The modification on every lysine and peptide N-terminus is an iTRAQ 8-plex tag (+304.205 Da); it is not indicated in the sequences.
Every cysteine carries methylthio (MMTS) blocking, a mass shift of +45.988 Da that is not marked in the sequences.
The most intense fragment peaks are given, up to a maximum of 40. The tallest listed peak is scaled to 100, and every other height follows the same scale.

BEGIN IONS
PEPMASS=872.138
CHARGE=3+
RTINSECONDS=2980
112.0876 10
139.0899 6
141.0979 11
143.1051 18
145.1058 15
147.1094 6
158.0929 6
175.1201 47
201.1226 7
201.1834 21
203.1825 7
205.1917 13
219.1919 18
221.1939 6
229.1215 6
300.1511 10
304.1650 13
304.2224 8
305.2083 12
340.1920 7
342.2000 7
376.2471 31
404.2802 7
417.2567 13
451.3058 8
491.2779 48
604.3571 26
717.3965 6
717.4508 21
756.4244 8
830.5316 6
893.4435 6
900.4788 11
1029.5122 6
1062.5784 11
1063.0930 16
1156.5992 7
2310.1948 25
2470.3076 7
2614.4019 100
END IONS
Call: ADLLLSTQPGREEGSPLELER
Match confidence: 99%
Could also be: none found
Modifications: only the fixed ones
Chemical formula: C105[13C]7H188N31[15N]O39
Theoretical neutral mass: 2613.3917 Da
Intensity explained: 56%
Bonds covered: 10 of 20
From protein: Amino acid transporter heavy chain SLC3A2 (SLC3A2, P08195)
Location: 593-613
Taxon: Homo sapiens
Peak labels: 2614.4019 = precursor, 491.2779 = b2, 175.1201 = y1, 376.2471 = b1, 604.3571 = b3, 717.4508 = b4, 304.1650 = y2, 900.4788 = y8, 1062.5784 = y19²⁺, 112.0876 = Imm-R-NH3, 756.4244 = y6, 1029.5122 = y9, 830.5316 = b5, 158.0929 = y1-NH3

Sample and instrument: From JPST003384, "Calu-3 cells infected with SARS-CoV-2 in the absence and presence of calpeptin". The specimen is from Homo sapiens. The protease used was trypsin. The experiment used TripleTOF 5600 as its mass spectrometer.